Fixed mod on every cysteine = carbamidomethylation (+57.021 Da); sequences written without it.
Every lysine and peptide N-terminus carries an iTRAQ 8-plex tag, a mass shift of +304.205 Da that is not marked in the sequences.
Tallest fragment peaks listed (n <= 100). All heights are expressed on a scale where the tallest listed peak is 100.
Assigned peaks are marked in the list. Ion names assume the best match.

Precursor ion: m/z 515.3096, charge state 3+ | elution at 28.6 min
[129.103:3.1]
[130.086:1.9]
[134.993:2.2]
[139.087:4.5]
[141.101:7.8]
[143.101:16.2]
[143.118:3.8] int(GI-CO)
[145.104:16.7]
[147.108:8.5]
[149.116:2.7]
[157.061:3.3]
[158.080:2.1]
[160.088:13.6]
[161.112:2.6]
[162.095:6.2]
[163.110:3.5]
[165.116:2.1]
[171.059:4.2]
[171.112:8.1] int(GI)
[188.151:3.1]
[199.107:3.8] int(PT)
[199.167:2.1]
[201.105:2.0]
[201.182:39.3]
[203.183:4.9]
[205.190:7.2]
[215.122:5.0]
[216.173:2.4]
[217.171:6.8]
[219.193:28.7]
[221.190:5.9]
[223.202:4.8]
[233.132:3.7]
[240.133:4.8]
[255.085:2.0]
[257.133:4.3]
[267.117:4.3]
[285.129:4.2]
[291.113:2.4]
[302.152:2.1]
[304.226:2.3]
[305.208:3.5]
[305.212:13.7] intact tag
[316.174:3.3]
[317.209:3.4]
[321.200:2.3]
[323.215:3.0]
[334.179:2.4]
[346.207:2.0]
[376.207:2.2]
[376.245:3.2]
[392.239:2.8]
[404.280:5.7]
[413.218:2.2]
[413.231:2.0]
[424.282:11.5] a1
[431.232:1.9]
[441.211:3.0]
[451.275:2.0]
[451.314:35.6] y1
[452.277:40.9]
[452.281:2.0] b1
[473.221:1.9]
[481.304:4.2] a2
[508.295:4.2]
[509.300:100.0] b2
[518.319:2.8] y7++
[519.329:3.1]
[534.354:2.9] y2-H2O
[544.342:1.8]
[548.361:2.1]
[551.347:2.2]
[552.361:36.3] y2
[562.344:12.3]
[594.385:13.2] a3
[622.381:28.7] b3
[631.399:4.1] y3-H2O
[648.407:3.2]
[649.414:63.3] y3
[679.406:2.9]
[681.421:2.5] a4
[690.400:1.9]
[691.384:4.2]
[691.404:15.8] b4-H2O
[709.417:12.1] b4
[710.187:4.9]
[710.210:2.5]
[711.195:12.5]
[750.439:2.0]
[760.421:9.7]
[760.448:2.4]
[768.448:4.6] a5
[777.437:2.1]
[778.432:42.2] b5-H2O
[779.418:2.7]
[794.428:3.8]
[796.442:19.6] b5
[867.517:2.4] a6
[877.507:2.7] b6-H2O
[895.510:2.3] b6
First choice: FGISSVPTK, probability 99%
Molecular formula: C57[13C]14H118N16[15N]2O19 | Calculated monoisotopic mass: 1542.9231 Da | Intensity explained: 52% | Bond coverage: 8 of 8 | From protein: SAP domain-containing ribonucleoprotein (Sarnp, Q9D1J3) | Organism: Mus musculus | Measured neutral mass: 1542.907 Da | Order taken from the database: none

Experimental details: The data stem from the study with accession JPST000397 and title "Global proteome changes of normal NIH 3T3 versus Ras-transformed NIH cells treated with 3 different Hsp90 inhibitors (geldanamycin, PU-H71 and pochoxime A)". The sample was obtained from Mus musculus. Protease for the digest: trypsin. Instrument: TripleTOF 5600.